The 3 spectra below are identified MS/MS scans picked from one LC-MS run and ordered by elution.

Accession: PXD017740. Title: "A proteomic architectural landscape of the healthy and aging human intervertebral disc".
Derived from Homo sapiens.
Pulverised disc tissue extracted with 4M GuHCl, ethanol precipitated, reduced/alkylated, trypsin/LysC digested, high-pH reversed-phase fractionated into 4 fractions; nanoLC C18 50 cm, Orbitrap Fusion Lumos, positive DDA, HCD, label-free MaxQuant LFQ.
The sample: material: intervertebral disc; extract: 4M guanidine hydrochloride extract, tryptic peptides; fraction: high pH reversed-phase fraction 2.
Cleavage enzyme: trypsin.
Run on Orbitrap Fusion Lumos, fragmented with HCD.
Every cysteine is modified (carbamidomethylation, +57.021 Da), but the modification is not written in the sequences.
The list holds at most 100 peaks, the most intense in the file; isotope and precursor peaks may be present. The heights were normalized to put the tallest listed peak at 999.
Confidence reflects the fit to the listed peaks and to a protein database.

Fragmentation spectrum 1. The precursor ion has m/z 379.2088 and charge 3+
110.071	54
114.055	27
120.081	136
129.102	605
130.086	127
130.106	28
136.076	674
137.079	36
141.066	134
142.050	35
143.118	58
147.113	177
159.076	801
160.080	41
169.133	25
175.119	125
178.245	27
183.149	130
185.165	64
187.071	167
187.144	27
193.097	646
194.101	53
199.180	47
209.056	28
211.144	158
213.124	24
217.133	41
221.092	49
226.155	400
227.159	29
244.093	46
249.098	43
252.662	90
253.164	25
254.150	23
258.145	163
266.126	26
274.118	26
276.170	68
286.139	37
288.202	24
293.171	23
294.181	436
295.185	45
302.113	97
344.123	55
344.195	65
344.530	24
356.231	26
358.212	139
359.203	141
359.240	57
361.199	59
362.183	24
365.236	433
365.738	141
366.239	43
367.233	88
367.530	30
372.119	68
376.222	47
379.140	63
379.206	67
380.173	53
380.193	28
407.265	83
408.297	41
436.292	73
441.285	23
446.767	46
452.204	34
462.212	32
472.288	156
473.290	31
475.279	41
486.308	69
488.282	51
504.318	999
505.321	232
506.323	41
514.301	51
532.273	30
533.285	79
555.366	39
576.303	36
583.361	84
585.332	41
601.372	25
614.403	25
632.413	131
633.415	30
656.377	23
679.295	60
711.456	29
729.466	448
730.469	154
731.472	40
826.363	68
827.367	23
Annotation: 147.113 [y1 +K] | 294.181 [y2 +F] | 407.265 [y3 +I] | 504.318 [y4 +P] | 252.662 [y4(2+)] | 632.413 [y5 +K] | 729.466 [y6 +P] | 365.236 [y6(2+)] | 446.767 [y7(2+) +Y] | 475.279 [y8(2+) +G] | 187.071 [b2 +DA] | 244.093 [b3 +G] | 129.102 [y1-H2O] | 130.086 [y1-NH3] | 276.170 [y2-H2O] | 486.308 [y4-H2O] | 159.076 [a2] | 183.149 [int PI-CO] | 193.097 [int GY-CO] | 211.144 [int PI] | 221.092 [int GY] | 226.155 [int PK] | 358.212 [int PIF] | 436.292 [int PKPI] | 583.361 [int PKPIF] | 120.081 [imm F] | 136.076 [imm Y] | 130.106 [y1-H2O 13C] | 137.079 [imm Y 13C] | 160.080 [a2 13C] | 194.101 [int GY-CO 13C] | 227.159 [int PK 13C] | 253.164 [y4(2+) 13C] | 295.185 [y2 13C] | 365.738 [y6(2+) 13C] | 366.239 [y6(2+) 13C2] | 505.321 [y4 13C] | 506.323 [y4 13C2] | 633.415 [y5 13C] | 730.469 [y6 13C] | 731.472 [y6 13C2]
Candidate: DAGYPKPIFK (99%)
Molecular formula: C55H82N12O14 | Mass error: -2.4 ppm | Matched intensity: 73%

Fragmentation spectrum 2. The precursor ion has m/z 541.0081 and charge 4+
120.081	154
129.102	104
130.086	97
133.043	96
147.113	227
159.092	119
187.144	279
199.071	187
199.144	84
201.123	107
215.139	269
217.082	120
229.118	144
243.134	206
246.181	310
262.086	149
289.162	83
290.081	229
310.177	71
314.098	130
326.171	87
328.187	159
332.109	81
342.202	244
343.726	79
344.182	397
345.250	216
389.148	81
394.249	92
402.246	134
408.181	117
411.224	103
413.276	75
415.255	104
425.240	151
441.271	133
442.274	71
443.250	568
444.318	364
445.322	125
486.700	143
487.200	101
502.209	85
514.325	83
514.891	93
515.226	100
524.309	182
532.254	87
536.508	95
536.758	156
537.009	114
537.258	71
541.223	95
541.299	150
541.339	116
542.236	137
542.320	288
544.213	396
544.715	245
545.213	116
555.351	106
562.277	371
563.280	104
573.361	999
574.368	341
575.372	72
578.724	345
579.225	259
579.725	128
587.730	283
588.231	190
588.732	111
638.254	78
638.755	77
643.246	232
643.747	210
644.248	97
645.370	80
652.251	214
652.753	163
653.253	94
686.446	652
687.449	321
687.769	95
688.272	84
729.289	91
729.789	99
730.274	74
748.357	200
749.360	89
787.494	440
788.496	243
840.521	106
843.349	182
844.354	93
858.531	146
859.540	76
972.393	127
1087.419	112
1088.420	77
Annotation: 147.113 [y1 +K] | 246.181 [y2 +V] | 345.250 [y3 +V] | 444.318 [y4 +V] | 573.361 [y5 +E] | 686.446 [y6 +L] | 343.726 [y6(2+)] | 787.494 [y7 +T] | 394.249 [y7(2+)] | 858.531 [y8 +A] | 290.081 [b2 +CE] | 389.148 [b3 +V] | 843.349 [b7] | 972.393 [b8 +E] | 486.700 [b8(2+)] | 1087.419 [b9 +D] | 544.213 [b9(2+)] | 587.730 [b10(2+) +S] | 652.251 [b11(2+) +E] | 687.769 [b12(2+) +A] | 129.102 [y1-H2O] | 130.086 [y1-NH3] | 555.351 [y5-H2O] | 840.521 [y8-H2O] | 578.724 [b10-H2O(2+)] | 643.246 [b11-H2O(2+)] | 729.289 [b13-H2O(2+)] | 133.043 [a1] | 262.086 [a2] | 536.508 [parent-H2O(4+)] | 536.758 [parent-NH3(4+)] | 187.144 [int TL-CO] | 199.071 [int SE-H2O] | 199.144 [int VV] | 201.123 [int EV-CO] | 215.139 [int TL] | 217.082 [int SE] | 229.118 [int EV] | 243.134 [int IE] | 310.177 [int EVV-H2O] | 314.098 [int EDS-H2O] | 326.171 [int TLE-H2O] | 328.187 [int EVV] | 332.109 [int EDS] | 342.202 [int LEV] | 344.182 [int TLE] | 441.271 [int LEVV] | 443.250 [int TLEV] | 442.274 [int LEVV 13C] | 445.322 [y4 13C] | 487.200 [b8(2+) 13C] | 537.009 [parent-NH3(4+) 13C] | 537.258 [parent-NH3(4+) 13C2] | 544.715 [b9(2+) 13C] | 545.213 [b9(2+) 13C2] | 574.368 [y5 13C] | 575.372 [y5 13C2] | 579.225 [b10-H2O(2+) 13C] | 579.725 [b10-H2O(2+) 13C2] | 588.231 [b10(2+) 13C] | 588.732 [b10(2+) 13C2] | 643.747 [b11-H2O(2+) 13C] | 644.248 [b11-H2O(2+) 13C2] | 652.753 [b11(2+) 13C] | 653.253 [b11(2+) 13C2] | 687.449 [y6 13C] | 688.272 [b12(2+) 13C] | 729.789 [b13-H2O(2+) 13C] | 788.496 [y7 13C] | 844.354 [b7 13C] | 859.540 [y8 13C] | 1088.420 [b9 13C]
Candidate: CEVM(ox)HGIEDSEATLEVVVK (99%)
Molecular formula: C90H149N23O34S2 | Mass error: -2.1 ppm | Matched intensity: 80%

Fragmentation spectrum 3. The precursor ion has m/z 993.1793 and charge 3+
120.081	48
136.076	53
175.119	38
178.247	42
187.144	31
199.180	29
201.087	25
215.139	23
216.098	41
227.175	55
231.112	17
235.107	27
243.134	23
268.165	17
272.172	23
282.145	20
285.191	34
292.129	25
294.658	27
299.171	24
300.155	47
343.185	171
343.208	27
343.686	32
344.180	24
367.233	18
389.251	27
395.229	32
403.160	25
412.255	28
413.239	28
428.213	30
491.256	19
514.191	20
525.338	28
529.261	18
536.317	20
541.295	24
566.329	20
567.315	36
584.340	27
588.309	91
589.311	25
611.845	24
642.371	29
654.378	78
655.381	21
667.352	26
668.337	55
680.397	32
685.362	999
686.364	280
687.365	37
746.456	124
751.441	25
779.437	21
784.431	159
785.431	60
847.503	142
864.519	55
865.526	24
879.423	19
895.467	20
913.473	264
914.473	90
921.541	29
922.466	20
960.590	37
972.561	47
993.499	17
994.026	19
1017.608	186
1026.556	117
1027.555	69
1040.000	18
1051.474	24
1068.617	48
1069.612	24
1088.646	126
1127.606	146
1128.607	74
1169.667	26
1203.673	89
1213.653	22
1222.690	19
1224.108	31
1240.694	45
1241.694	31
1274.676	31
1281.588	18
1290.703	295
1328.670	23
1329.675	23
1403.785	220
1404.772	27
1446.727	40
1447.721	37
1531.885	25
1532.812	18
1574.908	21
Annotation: 175.119 [y1 +R] | 491.256 [y4 +STQ] | 588.309 [y5 +P] | 294.658 [y5(2+)] | 685.362 [y6 +P] | 343.185 [y6(2+)] | 784.431 [y7 +V] | 913.473 [y8 +E] | 1026.556 [y9 +I] | 1127.606 [y10 +T] | 1274.676 [y11 +F] | 1446.727 [y13 +GD] | 227.175 [b2 +IL] | 525.338 [b5 +LGQ] | 654.378 [b6 +E] | 751.441 [b7 +P] | 864.519 [b8 +I] | 921.541 [b9 +G] | 1068.617 [b10 +F] | 1240.694 [b12 +TA] | 667.352 [y6-H2O] | 668.337 [y6-NH3] | 895.467 [y8-H2O] | 1222.690 [b12-H2O] | 199.180 [a2] | 187.144 [int TI-CO] | 215.139 [int TI] | 235.107 [int AY] | 243.134 [int IE] | 268.165 [int PIG] | 282.145 [int PPS] | 292.129 [int YQ] | 299.171 [int LGQ] | 344.180 [int TIE] | 412.255 [int LLGQ] | 428.213 [int LGQE] | 120.081 [imm F] | 136.076 [imm Y] | 343.686 [y6(2+) 13C] | 589.311 [y5 13C] | 655.381 [b6 13C] | 686.364 [y6 13C] | 687.365 [y6 13C2] | 785.431 [y7 13C] | 865.526 [b8 13C] | 914.473 [y8 13C] | 1027.555 [y9 13C] | 1069.612 [b10 13C] | 1128.607 [y10 13C] | 1241.694 [b12 13C] | 1447.721 [y13 13C]
Candidate: ILLGQEPIGFTAYQGDFTIEVPPSTQR (99%)
Molecular formula: C136H209N33O42 | Mass error: -2.4 ppm | Matched intensity: 63%